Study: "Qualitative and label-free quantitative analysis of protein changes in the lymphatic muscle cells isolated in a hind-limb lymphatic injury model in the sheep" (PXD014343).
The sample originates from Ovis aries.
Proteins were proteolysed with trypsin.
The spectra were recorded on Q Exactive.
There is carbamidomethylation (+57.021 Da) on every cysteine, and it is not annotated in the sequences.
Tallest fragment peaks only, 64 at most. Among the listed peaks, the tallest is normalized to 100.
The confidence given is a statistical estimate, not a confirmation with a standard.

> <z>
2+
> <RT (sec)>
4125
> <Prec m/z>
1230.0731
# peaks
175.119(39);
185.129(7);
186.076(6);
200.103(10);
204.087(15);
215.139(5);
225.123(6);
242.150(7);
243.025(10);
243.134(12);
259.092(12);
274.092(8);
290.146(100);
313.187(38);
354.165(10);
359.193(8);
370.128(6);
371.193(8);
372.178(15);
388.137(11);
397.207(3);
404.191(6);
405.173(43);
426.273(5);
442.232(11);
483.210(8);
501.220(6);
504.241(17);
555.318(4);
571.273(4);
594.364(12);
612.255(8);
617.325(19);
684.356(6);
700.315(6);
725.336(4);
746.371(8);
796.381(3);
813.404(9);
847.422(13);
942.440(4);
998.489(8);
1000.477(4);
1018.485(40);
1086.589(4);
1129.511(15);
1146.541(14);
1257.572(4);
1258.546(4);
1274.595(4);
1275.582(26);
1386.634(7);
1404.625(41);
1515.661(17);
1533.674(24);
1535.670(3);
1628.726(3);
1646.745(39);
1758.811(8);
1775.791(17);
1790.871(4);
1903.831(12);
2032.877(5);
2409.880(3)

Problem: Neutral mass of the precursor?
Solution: The expression (m/z − 1.00728) × 2 evaluates to 2458.132 Da.

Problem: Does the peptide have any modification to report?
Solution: Yes, it carries deamidation on N19.

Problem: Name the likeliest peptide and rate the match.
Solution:
- IAQLEEELEEEQGNTELVN[Deamidated]DR (confidence 99%)

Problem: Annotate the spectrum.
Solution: 175.119 y_1, 290.146 y_2, 405.173 y_3, 504.241 y_4, 617.325 y_5, 746.371 y_6, 847.422 y_7, 1018.485 y_9, 1146.541 y_10, 1275.582 y_11, 1404.625 y_12, 1533.674 y_13, 1646.745 y_14, 1775.791 y_15, 185.129 b_2, 313.187 b_3, 426.273 b_4, 555.318 b_5, 684.356 b_6, 813.404 b_7, 1000.477 y_9-H2O, 1129.511 y_10-NH3, 1257.572 y_11-H2O, 1258.546 y_11-NH3, 1386.634 y_12-H2O, 1515.661 y_13-H2O, 1628.726 y_14-H2O, 796.381 b_7-NH3, 200.103 int AQ, 215.139 int LE-CO, 225.123 int LE-H2O, 242.150 int QL, 243.134 int LE, 259.092 int EE, 354.165 int LEE-H2O, 370.128 int EEE-H2O, 371.193 int QLE, 372.178 int LEE, 388.137 int EEE, 442.232 int AQLE, 501.220 int LEEE

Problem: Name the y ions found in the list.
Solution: y1, y2, y3, y4, y5, y6, y7, y9, y10, y11, y12, y13, y14 and y15.

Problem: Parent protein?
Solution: Myosin heavy chain 9 (MYH9, A0AC11EAG0), residues 1752 to 1772; it is shared, with other genes numbering 1.

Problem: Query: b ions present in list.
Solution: b2, b3, b4, b5, b6 and b7.

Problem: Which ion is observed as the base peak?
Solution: You are looking at y_2 at m/z 290.146, which corresponds to the last 2 residues (DR), charge 1+.